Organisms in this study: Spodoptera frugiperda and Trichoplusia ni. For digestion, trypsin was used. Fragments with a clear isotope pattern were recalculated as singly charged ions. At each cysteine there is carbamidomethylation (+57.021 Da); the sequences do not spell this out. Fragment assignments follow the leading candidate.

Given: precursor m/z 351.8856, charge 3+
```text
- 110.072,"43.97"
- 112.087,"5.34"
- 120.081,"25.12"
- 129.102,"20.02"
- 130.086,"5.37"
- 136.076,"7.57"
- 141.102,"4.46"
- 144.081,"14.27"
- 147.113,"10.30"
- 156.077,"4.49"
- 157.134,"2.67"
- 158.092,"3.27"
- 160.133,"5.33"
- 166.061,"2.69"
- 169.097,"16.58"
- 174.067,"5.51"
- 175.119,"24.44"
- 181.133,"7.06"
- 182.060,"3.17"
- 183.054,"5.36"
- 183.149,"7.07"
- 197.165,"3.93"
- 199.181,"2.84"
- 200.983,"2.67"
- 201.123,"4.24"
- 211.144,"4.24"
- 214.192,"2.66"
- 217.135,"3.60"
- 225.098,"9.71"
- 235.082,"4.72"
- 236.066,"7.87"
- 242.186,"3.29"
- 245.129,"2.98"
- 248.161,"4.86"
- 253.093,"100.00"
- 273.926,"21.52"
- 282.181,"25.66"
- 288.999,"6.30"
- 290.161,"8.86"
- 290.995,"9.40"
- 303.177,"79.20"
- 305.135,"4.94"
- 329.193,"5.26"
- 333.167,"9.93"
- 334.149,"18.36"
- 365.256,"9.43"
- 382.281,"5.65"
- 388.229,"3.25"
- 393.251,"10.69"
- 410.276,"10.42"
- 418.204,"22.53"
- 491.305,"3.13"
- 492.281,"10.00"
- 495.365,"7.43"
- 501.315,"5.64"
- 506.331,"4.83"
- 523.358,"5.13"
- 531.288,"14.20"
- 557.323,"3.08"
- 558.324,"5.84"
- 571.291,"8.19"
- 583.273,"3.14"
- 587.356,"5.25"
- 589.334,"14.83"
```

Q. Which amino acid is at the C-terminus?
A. Arginine (R).

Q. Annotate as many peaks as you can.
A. 112.09 imm(R-17), 158.09 y1-17, 175.12 y1, 214.19 a2, 242.19 b2, 282.18 LPA internal, 303.18 y2, 382.28 a4, 393.25 b4-17, 410.28 b4, 418.20 y3, 495.37 a5, 506.33 b5-17, 523.36 b5, 531.29 y4

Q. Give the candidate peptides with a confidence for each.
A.
1. KLPALLDQR (very strong, 99%)

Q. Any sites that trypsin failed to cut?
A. Count: 1. Location: after K1.

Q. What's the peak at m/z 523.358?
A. The ion at m/z 523.358 is b5, corresponding to the first 5 residues (KLPAL), charge 1+.